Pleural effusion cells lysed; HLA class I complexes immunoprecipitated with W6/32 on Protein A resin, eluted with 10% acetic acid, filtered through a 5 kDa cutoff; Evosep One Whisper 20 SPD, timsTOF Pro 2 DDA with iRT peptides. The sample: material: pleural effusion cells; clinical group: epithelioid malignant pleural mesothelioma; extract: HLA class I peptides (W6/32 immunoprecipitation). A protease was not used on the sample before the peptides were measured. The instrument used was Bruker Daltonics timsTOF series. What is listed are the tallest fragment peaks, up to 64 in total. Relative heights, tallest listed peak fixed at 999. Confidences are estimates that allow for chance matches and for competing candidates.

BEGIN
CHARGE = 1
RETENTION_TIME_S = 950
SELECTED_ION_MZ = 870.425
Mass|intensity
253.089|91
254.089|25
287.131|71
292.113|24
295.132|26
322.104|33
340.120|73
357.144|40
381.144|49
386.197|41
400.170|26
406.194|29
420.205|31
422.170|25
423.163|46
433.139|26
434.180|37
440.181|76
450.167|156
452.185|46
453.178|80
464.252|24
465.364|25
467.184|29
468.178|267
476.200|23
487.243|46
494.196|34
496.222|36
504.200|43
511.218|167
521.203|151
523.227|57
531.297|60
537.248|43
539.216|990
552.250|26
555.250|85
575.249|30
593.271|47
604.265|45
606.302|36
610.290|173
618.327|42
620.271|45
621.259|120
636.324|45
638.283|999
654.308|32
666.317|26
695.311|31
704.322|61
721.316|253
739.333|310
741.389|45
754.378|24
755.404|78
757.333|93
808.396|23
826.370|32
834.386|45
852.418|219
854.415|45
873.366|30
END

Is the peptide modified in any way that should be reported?
None.

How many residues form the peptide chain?
Residue count: 8.

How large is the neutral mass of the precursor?
869.418 Da, calculated as (m/z − 1.00728) × 1.

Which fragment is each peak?
531.297 (y5) | 618.327 (y6 +S) | 755.404 (y7 +H) | 253.089 (b2 +DH) | 340.120 (b3 +S) | 468.178 (b4 +Q) | 539.216 (b5 +A) | 638.283 (b6 +V) | 739.333 (b7 +T) | 450.167 (b4-H2O) | 521.203 (b5-H2O) | 620.271 (b6-H2O) | 621.259 (b6-NH3) | 721.316 (b7-H2O) | 440.181 (a4) | 511.218 (a5) | 610.290 (a6) | 852.418 (parent-H2O) | 287.131 (internal SQA) | 386.197 (internal SQAV) | 254.089 (b2 M+1)

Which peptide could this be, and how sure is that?
DHSQAVTL - secure

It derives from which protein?
Nesprin-2 (SYNE2, Q8WXH0), residues 415 to 422.